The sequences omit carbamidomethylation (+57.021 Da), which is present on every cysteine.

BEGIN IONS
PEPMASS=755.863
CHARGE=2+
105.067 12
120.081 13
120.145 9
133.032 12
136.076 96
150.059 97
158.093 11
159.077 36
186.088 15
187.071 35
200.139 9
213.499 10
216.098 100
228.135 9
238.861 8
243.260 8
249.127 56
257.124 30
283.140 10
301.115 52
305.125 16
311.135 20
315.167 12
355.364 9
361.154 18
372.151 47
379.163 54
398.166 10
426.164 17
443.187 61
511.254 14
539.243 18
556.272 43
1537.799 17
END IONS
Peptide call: DANAALLSQYSQVM (0.99)
Modifications: none; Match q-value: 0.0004; Source protein: Uncharacterized protein (SMACR_05559, A0A8S8ZTV1); Location: 105-118; Species: Sordaria macrospora; Observed mass: 1509.711 Da; Specificity: one end was not made by the enzyme
Marked peaks:
Imm-Y: 136.076
y1: 150.059
int AN-CO: 158.093
a2: 159.077
int AN: 186.088
b2: 187.071
int QV-CO: 200.139
int SQ: 216.098
int QV: 228.135
y2: 249.127
int ANA: 257.124
b3: 301.115
int SQV: 315.167
b4: 372.151
int SQY: 379.163
b5-NH3: 426.164
b5: 443.187
b6-NH3: 539.243
b6: 556.272

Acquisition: The sample derives from Sordaria macrospora. The sample: material: mycelium, biotin affinity-enriched proteins; medium: Biomalt maize medium. Digested with trypsin. Data acquired on Q Exactive HF. Processing: isotope clusters collapsed and converted to charge 1; other peaks left as measured.